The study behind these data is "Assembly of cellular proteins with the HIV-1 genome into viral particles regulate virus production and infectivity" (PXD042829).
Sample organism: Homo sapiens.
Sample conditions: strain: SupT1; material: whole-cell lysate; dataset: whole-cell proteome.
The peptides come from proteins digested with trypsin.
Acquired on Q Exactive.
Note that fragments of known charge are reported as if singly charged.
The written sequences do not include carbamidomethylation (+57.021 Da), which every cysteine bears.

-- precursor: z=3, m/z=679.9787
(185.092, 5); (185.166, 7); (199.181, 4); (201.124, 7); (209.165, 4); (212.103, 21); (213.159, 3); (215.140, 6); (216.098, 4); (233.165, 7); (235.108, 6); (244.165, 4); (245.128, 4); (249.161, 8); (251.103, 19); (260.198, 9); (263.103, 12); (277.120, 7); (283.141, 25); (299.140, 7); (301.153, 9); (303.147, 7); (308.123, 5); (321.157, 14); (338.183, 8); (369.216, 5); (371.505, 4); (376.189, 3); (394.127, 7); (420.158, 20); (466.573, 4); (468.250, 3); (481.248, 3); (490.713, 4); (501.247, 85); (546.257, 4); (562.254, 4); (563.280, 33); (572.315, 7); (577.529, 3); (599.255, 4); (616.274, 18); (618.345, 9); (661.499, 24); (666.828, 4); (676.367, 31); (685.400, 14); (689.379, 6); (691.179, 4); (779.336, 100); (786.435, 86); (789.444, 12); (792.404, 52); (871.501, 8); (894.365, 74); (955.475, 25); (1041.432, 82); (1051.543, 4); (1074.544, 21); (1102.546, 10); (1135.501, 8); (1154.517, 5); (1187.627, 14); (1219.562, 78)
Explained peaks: {"y2 +YR": 338.183, "y3 +Y": 501.247, "y4 +D": 616.274, "y5 +Y": 779.336, "y6 +D": 894.365, "y7 +F": 1041.432, "y8 +I": 1154.517, "b4": 301.153, "y2-NH3": 321.157, "b3-H2O": 212.103, "b4-H2O": 283.141, "int FD-CO": 235.108, "int YS": 251.103, "int FD": 263.103, "int YSG": 308.123, "int IFD": 376.189, "int DYD": 394.127, "int GYIF": 481.248}
Rank 1: AASAIYSGYIFDYDYYR (confidence 99%)
Modifications: none
Chemical formula: C97H128N20O29
Monoisotopic mass: 2036.9156 Da
Precursor mass error: -0.7 ppm
Explained intensity: 45%
Protein: RNA-binding protein Raly (RALY, Q9UKM9)
Location: 104-120
Organism: Homo sapiens